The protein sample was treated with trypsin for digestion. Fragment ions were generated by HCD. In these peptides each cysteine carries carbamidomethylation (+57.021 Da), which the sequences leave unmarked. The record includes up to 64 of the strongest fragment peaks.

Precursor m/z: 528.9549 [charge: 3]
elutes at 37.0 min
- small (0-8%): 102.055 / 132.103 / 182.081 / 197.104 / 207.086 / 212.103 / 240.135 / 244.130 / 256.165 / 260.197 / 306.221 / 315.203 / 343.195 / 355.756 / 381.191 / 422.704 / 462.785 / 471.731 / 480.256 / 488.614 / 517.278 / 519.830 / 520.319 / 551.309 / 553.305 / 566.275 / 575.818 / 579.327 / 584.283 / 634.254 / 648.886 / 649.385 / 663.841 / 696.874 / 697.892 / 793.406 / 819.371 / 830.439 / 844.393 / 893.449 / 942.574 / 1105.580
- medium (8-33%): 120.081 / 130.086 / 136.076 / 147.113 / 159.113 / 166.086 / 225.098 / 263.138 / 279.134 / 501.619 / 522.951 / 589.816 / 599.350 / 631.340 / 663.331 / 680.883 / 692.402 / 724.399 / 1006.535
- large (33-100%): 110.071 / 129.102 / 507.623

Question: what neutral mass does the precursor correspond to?
The m/z less the proton mass (1.00728), all multiplied by 3, is 1583.843 Da.

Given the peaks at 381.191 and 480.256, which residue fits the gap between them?
The match is valine (V): gap 99.065, residue mass 99.068.

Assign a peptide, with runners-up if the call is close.
HSVGVVIGRSGEM(+15.99)IK [almost certain, 99%]

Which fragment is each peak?
147.113 is y1 | 260.197 is y2 | 893.449 is y8 | 1006.535 is y9 | 553.305 is y10²⁺ | 680.883 is y13²⁺ | 724.399 is y14²⁺ | 225.098 is b2 | 381.191 is b4 | 480.256 is b5 | 579.327 is b6 | 692.402 is b7 | 589.816 is b12²⁺ | 663.331 is b13²⁺ | 129.102 is y1-H2O | 130.086 is y1-NH3 | 648.886 is y13-CH4SO²⁺ | 207.086 is b2-H2O | 197.104 is a2 | 507.623 is precursor-CH4SO³⁺ | 522.951 is precursor-H2O³⁺ | 244.130 is int(SVG) | 256.165 is int(VGV) | 343.195 is int(SVGV) | 102.055 is E immonium | 110.071 is H immonium | 649.385 is y13-CH4SO²⁺ iso1